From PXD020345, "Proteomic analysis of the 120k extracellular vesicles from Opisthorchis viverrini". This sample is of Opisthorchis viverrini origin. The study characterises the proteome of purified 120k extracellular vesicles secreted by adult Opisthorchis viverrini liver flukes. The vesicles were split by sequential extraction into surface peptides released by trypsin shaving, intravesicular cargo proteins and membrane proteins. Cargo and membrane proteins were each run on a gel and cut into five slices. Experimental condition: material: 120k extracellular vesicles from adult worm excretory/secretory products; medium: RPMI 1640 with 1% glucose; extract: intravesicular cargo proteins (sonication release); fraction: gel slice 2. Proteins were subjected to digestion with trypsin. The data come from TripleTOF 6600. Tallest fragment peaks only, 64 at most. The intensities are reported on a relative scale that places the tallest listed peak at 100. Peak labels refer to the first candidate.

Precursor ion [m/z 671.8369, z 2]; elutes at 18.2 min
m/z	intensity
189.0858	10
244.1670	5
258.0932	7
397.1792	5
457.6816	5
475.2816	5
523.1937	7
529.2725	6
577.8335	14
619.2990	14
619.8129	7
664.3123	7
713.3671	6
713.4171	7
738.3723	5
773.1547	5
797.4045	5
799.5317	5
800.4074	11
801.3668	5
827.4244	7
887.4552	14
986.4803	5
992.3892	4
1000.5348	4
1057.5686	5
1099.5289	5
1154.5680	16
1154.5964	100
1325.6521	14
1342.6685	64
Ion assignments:
y2 +PK: 244.1670
y6: 713.3671
y7 +S: 800.4074
y8 +S: 887.4552
y9 +L: 1000.5348
y10 +G: 1057.5686
y10^2: 529.2725
y11 +P: 1154.5964
b2 +TS: 189.0858
b11: 1099.5289
p: 1342.6685
Leading candidate: TSPGLSSFAHNPK
Confidence in the match: confident
PTMs: none; Elemental formula: C59H91N17O19; Monoisotopic mass: 1341.6677 Da; Mass error: -6.3 ppm; Bonds covered: 7 of 12; Observed mass: 1341.659 Da; Stretches of unproven order: T1-S2, F8-N11, P12-K13